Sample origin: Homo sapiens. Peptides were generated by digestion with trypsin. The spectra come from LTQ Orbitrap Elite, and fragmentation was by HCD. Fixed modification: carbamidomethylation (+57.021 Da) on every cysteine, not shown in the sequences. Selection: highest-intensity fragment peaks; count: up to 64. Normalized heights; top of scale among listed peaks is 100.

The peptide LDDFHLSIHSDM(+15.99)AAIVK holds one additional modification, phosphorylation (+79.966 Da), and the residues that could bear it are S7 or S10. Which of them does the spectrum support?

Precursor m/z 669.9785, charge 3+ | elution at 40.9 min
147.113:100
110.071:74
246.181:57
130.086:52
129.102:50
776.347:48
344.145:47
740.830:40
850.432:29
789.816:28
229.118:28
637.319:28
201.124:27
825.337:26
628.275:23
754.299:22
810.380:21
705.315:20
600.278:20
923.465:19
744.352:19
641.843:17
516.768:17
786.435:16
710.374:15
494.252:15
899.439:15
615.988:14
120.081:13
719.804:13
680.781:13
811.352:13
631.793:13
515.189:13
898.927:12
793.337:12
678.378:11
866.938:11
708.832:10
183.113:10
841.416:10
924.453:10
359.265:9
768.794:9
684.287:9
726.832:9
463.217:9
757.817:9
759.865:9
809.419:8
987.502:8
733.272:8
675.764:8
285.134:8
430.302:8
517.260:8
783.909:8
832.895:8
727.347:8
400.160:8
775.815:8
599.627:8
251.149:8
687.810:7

LDDFHLS(+79.97)IHSDM(+15.99)AAIVK, with S7 as the site. Take y9^2+ at 494.252, y8 at 850.432 and y9 at 987.502: this evidence fits S7 and not S10.

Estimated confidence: secure
Identified fragments:
110.071: imm(H)
120.081: imm(F)
129.102: y1-H2O
130.086: y1-NH3
147.113: y1
201.124: a2
229.118: b2
246.181: y2
251.149: int. HL
285.134: int. FH
344.145: b3
359.265: y3
400.160: int. DFH
430.302: y4
494.252: y9^2+
515.189: int. DDFH
600.278: a5
628.275: b5
631.793: b11-H3PO4^2+
637.319: prec-H3PO4^3+
641.843: y12-H3PO4^2+
680.781: b11^2+
705.315: b12-H3PO4^2+
710.374: y13-H3PO4^2+
740.830: b13-H3PO4^2+
754.299: b12^2+
776.347: b14-H3PO4^2+
783.909: y14-H3PO4^2+
786.435: y8-CH4SO
789.816: b13^2+
810.380: b7-H3PO4
825.337: b14^2+
832.895: y14^2+
841.416: y15-H3PO4^2+
850.432: y8
898.927: y16-H3PO4^2+
923.465: b8-H3PO4
987.502: y9